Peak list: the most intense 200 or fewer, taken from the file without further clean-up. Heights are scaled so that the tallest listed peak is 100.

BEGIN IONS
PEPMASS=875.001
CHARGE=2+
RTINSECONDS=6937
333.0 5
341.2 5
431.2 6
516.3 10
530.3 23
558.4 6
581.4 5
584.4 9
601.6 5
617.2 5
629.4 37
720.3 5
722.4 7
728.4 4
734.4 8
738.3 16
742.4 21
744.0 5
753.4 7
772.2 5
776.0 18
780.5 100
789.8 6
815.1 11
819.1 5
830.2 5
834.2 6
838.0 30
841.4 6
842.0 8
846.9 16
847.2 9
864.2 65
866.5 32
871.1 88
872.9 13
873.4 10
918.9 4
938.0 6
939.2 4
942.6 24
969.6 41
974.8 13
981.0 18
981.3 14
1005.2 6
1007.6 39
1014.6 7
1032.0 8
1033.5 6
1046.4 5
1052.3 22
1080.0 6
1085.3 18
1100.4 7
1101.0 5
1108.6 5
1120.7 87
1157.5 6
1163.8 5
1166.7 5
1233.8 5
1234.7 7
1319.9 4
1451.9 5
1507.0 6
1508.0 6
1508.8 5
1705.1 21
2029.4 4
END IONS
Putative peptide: VVVAFIPNEPPRWPK
Confidence: high, 99%
Elemental formula: C85H129N21O19 | Monoisotopic mass: 1747.9774 Da | Share of listed intensity explained: 31% | Cleavages seen: 7 of 14 | Neutral mass: 1747.987 Da | Stretches of unproven order: A4-F5, P7-E9, W13-K15
Ion assignments:
780.5: y6
1120.7: y9
969.6: b9
629.4: b6
776.0: y13++
516.3: b5
1451.9: y12
341.2: a4
1233.8: y10
1163.8: b11
601.6: a6
1319.9: b12

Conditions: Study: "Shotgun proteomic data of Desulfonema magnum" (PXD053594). Species of origin: Desulfonema magnum str. Montpellier. The sample: material: cells; medium: benzoate; extract: whole-cell lysate, in-solution tryptic digest (shotgun). The enzyme used for digestion was trypsin. These spectra were measured on Bruker Daltonics amaZon series. MS2 resolution: low (0.5 m/z tolerance).